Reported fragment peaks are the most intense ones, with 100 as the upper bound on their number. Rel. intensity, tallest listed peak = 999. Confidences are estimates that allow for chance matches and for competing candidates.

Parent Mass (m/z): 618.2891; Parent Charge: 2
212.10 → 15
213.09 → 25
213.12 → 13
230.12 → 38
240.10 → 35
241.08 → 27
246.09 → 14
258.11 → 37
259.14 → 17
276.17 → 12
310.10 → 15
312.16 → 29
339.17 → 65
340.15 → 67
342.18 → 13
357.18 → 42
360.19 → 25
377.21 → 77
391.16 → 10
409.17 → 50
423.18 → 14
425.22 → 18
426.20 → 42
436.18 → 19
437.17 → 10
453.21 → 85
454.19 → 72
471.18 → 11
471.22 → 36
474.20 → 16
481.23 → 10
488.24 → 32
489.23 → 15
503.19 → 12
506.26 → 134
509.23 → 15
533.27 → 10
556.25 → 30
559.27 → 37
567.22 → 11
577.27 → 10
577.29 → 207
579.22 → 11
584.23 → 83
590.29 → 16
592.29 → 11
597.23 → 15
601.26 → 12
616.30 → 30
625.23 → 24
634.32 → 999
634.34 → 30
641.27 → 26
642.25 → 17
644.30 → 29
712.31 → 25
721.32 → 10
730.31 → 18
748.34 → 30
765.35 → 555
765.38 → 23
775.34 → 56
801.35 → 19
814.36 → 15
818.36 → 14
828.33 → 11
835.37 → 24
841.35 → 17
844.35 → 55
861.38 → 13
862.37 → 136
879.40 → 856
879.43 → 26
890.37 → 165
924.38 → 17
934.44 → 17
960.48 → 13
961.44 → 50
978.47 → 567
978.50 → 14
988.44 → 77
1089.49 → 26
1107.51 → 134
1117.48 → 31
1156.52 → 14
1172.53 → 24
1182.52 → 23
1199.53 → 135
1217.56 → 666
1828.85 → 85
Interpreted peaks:
634.32,y6
879.40,y8
978.47,y9
765.35,y7
577.29,y5
862.37,y8-NH3
506.26,y4
1107.51,y10
453.21,b4-H2O
377.21,y3
454.19,b4-NH3
340.15,b3-NH3
339.17,b3-H2O
961.44,y9-NH3
357.18,b3
230.12,a2
258.11,b2
471.22,b4
240.10,b2-H2O
488.24,y4-H2O
616.30,y6-H2O
748.34,y7-NH3
241.08,b2-NH3
1089.49,y10-H2O
641.27,b6-H2O
712.31,b7-H2O
360.19,y3-NH3
730.31,b7
841.35,b8-H2O
642.25,b6-NH3
259.14,y2-NH3
489.23,y4-NH3
246.09,internal NM
861.38,y8-H2O
276.17,y2
Potential peptides:
1. QEVNMGAETTR, 0.99
PTMs: none
Precursor mass error: +2.0 ppm
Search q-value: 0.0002
Protein: Complement C3-like (LOC116042833, A0A8C9WYS2)

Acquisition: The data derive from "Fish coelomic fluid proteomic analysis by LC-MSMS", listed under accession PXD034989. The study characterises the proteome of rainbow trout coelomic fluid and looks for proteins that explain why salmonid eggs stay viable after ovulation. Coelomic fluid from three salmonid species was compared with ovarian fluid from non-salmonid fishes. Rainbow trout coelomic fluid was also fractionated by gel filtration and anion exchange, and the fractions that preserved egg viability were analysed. Proteolytic enzyme: trypsin. Instrument for these spectra: timsTOF Pro.